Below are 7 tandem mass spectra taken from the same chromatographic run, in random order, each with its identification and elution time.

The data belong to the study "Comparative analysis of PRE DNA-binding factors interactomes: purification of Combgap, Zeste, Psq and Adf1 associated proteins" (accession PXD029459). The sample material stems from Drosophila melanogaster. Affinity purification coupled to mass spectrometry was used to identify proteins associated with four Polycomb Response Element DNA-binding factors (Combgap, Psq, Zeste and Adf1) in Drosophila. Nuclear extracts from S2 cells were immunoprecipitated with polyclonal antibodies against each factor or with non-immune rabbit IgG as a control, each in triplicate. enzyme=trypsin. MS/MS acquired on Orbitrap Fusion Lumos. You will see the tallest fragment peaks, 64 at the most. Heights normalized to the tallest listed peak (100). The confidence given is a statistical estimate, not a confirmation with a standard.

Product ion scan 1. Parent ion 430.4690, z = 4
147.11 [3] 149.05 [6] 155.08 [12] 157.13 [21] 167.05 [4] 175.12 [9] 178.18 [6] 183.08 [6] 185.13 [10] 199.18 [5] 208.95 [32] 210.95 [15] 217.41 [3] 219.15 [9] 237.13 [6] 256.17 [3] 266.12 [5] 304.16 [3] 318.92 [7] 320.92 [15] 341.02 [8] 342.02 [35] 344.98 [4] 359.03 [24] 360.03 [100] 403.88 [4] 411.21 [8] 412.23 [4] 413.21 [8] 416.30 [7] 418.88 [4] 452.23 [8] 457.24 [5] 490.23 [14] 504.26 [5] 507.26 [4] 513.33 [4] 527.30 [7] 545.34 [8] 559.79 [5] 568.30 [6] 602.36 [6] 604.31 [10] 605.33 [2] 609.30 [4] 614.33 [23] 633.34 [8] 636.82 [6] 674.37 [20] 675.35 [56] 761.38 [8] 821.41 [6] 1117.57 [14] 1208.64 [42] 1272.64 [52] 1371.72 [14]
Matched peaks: 175.12 (y1+ +R), 416.30 (y3+ +LK), 545.34 (y4+ +E), 821.41 (y6+ +M[Oxidation]E), 411.21 (y6++), 504.26 (y8++ +SV), 568.30 (y9++ +Q), 1272.64 (y10+ +H), 636.82 (y10++), 1371.72 (y11+ +V), 452.23 (y7-NH3++), 1117.57 (y9-H2O+), 559.79 (y9-NH3++), 1208.64 (y10-CH4SO+), 183.08 (b2-H2O+)
Peptide: EAFVHQSVM[Oxidation]EELKR (99%)
Eluted at 24.6 min

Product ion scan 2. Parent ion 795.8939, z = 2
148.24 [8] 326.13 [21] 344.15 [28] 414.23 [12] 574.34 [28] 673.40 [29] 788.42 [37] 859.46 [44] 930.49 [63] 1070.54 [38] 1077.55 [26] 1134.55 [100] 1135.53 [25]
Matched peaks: 673.40 (y6+), 788.42 (y7+ +D), 859.46 (y8+ +A), 930.49 (y9+ +A), 1077.55 (y10+ +M[Oxidation]), 1134.55 (y11+ +G), 344.15 (b3+ +EVD), 326.13 (b3-H2O+)
Peptide: EVDIGM[Oxidation]AADVGTLQR (99%)
Eluted at 39.3 min

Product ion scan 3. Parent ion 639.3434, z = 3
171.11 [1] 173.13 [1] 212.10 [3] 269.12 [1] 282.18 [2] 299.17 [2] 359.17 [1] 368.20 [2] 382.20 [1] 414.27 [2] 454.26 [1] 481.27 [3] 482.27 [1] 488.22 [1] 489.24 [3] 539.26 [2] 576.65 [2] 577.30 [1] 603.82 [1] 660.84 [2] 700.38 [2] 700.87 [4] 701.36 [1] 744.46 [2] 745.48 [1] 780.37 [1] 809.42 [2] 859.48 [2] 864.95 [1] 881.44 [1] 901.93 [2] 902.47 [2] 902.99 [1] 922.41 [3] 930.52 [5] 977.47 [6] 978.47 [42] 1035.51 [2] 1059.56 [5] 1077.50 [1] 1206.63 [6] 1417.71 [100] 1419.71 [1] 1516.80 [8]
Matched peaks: 414.27 (y4+), 744.46 (y7+ +TTK), 859.48 (y8+ +D), 930.52 (y9+ +A), 1059.56 (y10+ +E), 1206.63 (y11+ +F), 603.82 (y11++), 660.84 (y12++ +N), 1417.71 (y13+ +P), 1516.80 (y14+ +V), 809.42 (y15++ +T), 171.11 (b2+ +LG), 299.17 (b3+ +Q), 864.95 (y16-NH3++), 382.20 (b4-H2O+), 481.27 (b5-H2O+), 212.10 (internal PN), 359.17 (internal PNF)
Peptide: LGQTVPNFEADTTKGPIK (99%)
Eluted at 37.6 min

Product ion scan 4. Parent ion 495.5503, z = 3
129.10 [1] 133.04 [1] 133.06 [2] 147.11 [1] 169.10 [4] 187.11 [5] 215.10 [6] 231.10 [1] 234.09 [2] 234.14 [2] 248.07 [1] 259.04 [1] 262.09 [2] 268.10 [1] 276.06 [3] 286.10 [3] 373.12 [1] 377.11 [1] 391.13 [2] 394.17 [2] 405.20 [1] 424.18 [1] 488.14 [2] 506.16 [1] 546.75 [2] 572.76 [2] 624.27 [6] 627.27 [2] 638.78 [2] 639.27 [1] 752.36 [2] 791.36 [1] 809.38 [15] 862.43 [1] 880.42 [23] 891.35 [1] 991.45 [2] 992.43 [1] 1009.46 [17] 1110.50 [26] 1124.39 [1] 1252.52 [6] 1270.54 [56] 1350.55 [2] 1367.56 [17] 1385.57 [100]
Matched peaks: 147.11 (y1+ +K), 234.14 (y2+ +S), 394.17 (y3+ +C[Carbamidomethyl]), 624.27 (y5+ +ET), 752.36 (y6+ +K), 809.38 (y7+ +G), 405.20 (y7++), 880.42 (y8+ +A), 1009.46 (y9+ +E), 1110.50 (y10+ +T), 1270.54 (y11+ +C[Carbamidomethyl]), 424.18 (y11+++), 1385.57 (y12+ +D), 215.10 (b2+ +VD), 129.10 (y1-H2O+), 791.36 (y7-H2O+), 991.45 (y9-H2O+), 992.43 (y9-NH3+), 546.75 (y10-H2O++), 1252.52 (y11-H2O+), 627.27 (y11-NH3++), 1367.56 (y12-H2O+), 187.11 (a2+), 231.10 (internal TE), 234.09 (internal C[Carbamidomethyl]T-CO), 248.07 (internal C[Carbamidomethyl]S), 262.09 (internal C[Carbamidomethyl]T), 276.06 (internal DC[Carbamidomethyl]), 373.12 (internal C[Carbamidomethyl]TE-H2O), 377.11 (internal DC[Carbamidomethyl]T), 391.13 (internal C[Carbamidomethyl]TE), 506.16 (internal DC[Carbamidomethyl]TE), 133.04 (Imm-C(cam))
Peptide: VDC[Carbamidomethyl]TEAGKETC[Carbamidomethyl]SK (99%)
Eluted at 14.2 min

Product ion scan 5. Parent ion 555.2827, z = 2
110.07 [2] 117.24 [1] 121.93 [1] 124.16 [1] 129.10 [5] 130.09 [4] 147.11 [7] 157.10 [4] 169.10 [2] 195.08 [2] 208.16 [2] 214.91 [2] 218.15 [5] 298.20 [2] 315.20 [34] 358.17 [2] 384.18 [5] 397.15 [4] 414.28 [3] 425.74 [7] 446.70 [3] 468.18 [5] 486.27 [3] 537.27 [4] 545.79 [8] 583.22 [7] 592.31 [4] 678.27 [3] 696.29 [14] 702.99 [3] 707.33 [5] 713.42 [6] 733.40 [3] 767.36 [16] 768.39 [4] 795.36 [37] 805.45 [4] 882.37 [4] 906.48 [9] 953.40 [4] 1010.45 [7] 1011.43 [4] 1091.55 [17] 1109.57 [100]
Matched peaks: 147.11 (y1+ +K), 218.15 (y2+ +A), 315.20 (y3+ +P), 713.42 (y7+), 425.74 (y8++ +H), 397.15 (b4+), 468.18 (b5+ +A), 696.29 (b7+ +DL), 795.36 (b8+ +V), 446.70 (b9++ +P), 129.10 (y1-H2O+), 130.09 (y1-NH3+), 678.27 (b7-H2O+), 767.36 (a8+), 110.07 (Imm-H)
Peptide: GSDHADLVPAK (99%)
Eluted at 18.3 min

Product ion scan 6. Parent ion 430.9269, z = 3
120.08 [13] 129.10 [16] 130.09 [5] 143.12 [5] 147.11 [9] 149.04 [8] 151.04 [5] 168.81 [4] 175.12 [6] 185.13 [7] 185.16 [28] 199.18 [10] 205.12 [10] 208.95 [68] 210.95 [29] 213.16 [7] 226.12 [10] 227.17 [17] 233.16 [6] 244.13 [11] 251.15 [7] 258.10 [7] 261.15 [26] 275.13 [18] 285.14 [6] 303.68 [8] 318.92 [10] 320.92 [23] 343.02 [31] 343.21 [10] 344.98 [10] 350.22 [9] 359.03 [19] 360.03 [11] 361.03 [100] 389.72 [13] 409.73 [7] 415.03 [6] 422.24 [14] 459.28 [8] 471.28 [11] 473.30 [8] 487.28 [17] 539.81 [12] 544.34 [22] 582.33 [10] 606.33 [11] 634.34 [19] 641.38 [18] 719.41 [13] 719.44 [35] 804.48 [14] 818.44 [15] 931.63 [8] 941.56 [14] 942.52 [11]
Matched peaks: 147.11 (y1+ +K), 261.15 (y2+ +N), 473.30 (y4+ +LV), 544.34 (y5+ +A), 804.48 (y7+ +FI), 941.56 (y8+ +H), 471.28 (y8++), 539.81 (y9++ +H), 213.16 (b2+ +VI), 350.22 (b3+ +H), 487.28 (b4+ +H), 634.34 (b5+ +F), 409.73 (b7++ +IA), 129.10 (y1-H2O+), 130.09 (y1-NH3+), 244.13 (y2-NH3+), 185.16 (a2+), 120.08 (Imm-F)
Peptide: VIHHFIALVNK (99%)
Eluted at 28.7 min

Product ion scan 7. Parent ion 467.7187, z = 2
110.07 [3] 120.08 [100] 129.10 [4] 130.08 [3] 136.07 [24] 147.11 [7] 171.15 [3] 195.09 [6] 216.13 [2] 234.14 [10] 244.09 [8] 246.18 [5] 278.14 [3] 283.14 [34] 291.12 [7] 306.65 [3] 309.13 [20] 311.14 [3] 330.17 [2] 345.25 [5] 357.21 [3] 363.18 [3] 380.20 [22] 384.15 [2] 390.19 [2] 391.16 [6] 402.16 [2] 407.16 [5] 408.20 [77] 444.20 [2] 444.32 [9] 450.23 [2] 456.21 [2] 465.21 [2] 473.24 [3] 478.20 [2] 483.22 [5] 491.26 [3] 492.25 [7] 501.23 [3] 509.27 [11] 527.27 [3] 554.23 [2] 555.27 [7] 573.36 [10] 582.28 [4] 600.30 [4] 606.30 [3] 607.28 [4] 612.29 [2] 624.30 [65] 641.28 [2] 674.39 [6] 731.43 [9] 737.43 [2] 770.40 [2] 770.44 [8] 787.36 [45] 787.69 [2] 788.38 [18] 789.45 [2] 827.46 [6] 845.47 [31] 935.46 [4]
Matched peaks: 147.11 (y1+ +K), 234.14 (y2+ +S), 509.27 (y4+ +QF), 624.30 (y5+ +D), 787.36 (y6+ +Y), 311.14 (b2+ +FY), 554.23 (b4+ +DQ), 129.10 (y1-H2O+), 130.08 (y1-NH3+), 216.13 (y2-H2O+), 491.26 (y4-H2O+), 492.25 (y4-NH3+), 607.28 (y5-NH3+), 283.14 (a2+), 244.09 (internal DQ), 407.16 (internal YDQ), 120.08 (Imm-F), 136.07 (Imm-Y)
Peptide: FYDQFSK (99%)
Eluted at 29.5 min